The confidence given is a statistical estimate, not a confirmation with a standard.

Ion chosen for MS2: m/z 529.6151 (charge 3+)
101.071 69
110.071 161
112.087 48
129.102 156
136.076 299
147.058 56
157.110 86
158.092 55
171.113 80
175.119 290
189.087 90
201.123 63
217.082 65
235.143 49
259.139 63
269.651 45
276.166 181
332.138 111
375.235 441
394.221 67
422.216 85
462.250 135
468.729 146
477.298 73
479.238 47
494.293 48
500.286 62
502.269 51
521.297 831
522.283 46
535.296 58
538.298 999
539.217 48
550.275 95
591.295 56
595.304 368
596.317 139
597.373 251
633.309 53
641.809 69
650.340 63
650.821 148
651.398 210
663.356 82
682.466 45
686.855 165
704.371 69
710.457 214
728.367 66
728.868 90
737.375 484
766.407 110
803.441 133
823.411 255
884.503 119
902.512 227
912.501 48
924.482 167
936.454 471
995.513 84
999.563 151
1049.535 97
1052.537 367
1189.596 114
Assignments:
y1 175.119
y2 276.166
y3 375.235
y4 538.298
y4++ 269.651
y6 766.407
y8 924.482
y9 995.513
y10 1052.537
y11 1189.596
y11++ 595.304
y14++ 737.375
b2 171.113
b5 535.296
b7 663.356
b10 936.454
b10++ 468.729
b11 1049.535
y1-H2O 157.110
y1-NH3 158.092
y2-NH3 259.139
y12-NH3++ 650.821
y14-H2O++ 728.367
y14-NH3++ 728.868
VT internal 201.123
GVQH internal 422.216
imm Q 101.071
imm H 110.071
imm R-NH3 112.087
imm Y 136.076
Suggested sequence: IGVQHGATGDIYVTR - 99%
Mods: none
Formula: C69H111N21O22
Explained intensity: 58%
Bond coverage: 12 of 14
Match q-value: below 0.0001
Protein: Putative glutamine transport system permease protein GlnP (Amuc_1446, B2UKZ5)
Location: 138-152
Protein's organism: Akkermansia muciniphila

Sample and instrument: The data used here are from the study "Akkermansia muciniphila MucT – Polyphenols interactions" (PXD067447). Source organism: Akkermansia muciniphila ATCC BAA-835. Peptides were produced with trypsin as the protease. Tandem mass spectra were obtained on Orbitrap Exploris 480 by means of HCD fragmentation.